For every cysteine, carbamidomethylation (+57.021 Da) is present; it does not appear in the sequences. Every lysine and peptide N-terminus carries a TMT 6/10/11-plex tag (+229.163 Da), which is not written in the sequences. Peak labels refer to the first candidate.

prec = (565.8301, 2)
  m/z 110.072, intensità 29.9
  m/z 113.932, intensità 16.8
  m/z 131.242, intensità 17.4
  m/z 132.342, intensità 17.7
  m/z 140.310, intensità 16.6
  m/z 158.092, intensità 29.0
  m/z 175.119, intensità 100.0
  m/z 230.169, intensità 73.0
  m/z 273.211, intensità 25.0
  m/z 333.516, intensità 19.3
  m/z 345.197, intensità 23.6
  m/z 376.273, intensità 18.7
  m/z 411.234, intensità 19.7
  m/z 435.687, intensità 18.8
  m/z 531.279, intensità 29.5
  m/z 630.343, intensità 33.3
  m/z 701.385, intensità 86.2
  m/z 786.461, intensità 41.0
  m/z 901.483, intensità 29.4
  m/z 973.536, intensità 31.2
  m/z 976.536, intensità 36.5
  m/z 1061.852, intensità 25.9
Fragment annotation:
m/z 175.12: y1 +R
m/z 786.46: y7
m/z 345.20: b1 +D
m/z 531.28: b2 +W
m/z 630.34: b3 +V
m/z 701.39: b4 +A
m/z 158.09: y1-NH3
m/z 230.17: intact tag
Ranked matches:
1. DWVALAAR, 99%
Modifications: only the fixed ones; Monoisotopic mass: 1129.6447 Da; Precursor mass error: +0.9 ppm; Explained intensity: 56%; Bonds covered: 5 of 7; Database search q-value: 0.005; Order not shown by the fragments: L5-A7

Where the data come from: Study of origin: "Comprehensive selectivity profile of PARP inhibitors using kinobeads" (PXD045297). The sample was obtained from Homo sapiens. Experimental condition: material: lysate mix of HEK293, K-562, HepG2 cells and placenta; method: kinobeads pull-down, TMT labelled. Protease: trypsin.